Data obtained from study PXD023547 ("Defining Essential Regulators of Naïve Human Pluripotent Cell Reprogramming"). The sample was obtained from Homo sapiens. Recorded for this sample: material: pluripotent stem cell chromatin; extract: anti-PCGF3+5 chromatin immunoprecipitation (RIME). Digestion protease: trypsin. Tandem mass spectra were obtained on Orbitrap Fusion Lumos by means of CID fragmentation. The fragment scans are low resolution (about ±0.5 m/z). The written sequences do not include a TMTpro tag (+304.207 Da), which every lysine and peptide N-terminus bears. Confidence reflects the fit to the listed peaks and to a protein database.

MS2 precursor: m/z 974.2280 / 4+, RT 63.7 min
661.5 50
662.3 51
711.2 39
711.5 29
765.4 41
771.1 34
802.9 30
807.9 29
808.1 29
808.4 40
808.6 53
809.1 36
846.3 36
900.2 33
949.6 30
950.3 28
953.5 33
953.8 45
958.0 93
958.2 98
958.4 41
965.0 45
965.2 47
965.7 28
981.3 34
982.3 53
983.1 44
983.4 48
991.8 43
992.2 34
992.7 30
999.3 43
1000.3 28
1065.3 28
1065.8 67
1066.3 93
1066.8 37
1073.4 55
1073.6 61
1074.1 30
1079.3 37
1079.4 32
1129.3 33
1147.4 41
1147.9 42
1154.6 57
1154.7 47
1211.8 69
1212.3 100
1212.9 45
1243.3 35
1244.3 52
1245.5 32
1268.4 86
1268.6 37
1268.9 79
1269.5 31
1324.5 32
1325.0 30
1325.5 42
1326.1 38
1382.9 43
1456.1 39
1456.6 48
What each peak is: -
Proposed sequence: unidentified